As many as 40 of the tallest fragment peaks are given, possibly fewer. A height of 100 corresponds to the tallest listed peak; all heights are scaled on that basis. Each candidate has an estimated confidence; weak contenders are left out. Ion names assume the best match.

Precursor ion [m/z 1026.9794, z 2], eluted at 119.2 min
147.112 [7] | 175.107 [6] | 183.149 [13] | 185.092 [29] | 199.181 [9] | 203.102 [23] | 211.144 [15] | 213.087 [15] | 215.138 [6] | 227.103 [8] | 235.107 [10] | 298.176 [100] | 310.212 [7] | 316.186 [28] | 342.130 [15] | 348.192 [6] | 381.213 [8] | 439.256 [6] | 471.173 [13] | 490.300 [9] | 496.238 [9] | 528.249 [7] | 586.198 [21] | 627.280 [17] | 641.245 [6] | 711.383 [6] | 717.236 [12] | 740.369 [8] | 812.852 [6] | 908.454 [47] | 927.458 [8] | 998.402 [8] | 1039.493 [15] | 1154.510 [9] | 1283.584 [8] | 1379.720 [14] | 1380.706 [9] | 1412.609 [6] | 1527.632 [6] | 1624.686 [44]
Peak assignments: 147.112 y1 +K; 381.213 y3 +SF; 496.238 y4 +D; 627.280 y5 +M; 740.369 y6 +I; 908.454 y8 +PA; 1039.493 y9 +M; 1154.510 y10 +D; 1412.609 y12 +EE; 1527.632 y13 +D; 1624.686 y14 +P; 812.852 y14^2; 203.102 b2 +TT; 316.186 b3 +I; 185.092 b2-18; 298.176 b3-18; 175.107 a2; 183.149 internal LP-28; 211.144 internal LP; 213.087 internal PD; 215.138 internal TI; 235.107 internal SF; 342.130 internal PDE; 439.256 internal ILPD; 471.173 internal PDEE; 528.249 internal PAIMD; 586.198 internal PDEED; 717.236 internal PDEEDM
Leading candidate: TTILPDEEDMPAIMDSFK (firm, 99%)
Modifications: none
Chemical formula: C89H141N19O32S2
Calculated monoisotopic mass: 2051.9431 Da
Precursor error: +0.5 ppm
Intensity explained: 84%
Backbone bonds with an ion: 13 of 17
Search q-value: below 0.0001
Measured neutral mass: 2051.944 Da
Residues the ladder does not order: P11-A12, S16-F17

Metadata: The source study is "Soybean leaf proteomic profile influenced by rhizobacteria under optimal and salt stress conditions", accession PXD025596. Derived from Glycine max. Cleaved with trypsin. The experiment used Q Exactive HF as its mass spectrometer.